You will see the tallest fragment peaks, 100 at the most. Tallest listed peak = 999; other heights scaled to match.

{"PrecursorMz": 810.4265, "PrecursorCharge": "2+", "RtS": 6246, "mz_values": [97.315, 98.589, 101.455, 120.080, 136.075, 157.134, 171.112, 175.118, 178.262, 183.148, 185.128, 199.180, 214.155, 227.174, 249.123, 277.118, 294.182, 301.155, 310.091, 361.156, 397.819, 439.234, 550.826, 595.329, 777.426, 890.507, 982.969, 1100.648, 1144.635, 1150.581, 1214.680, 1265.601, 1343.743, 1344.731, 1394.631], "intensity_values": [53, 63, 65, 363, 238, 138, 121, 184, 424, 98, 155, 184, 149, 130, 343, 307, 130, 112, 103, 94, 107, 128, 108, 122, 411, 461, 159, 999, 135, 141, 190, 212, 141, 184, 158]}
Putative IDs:
1) FEENPIINFEIVR (99%)
Mods: none; Molecular formula: C75H114N18O22; Calculated mass: 1618.8355 Da; Bonds covered: 6 of 12; Order not shown by the fragments: F1-E2, P5-I6, N8-V12
Annotated peaks:
* 120.080 = immonium F
* 175.118 = y1
* 199.180 = internal II-28
* 227.174 = internal II
* 249.123 = a2
* 277.118 = b2
* 550.826 = y9^2
* 777.426 = y6
* 890.507 = y7
* 1100.648 = y9
* 1214.680 = y10
* 1343.743 = y11

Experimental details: Experimental condition: organism: Saccharomyces cerevisiae. The digesting enzyme was trypsin. For these spectra the fragmentation method was HCD.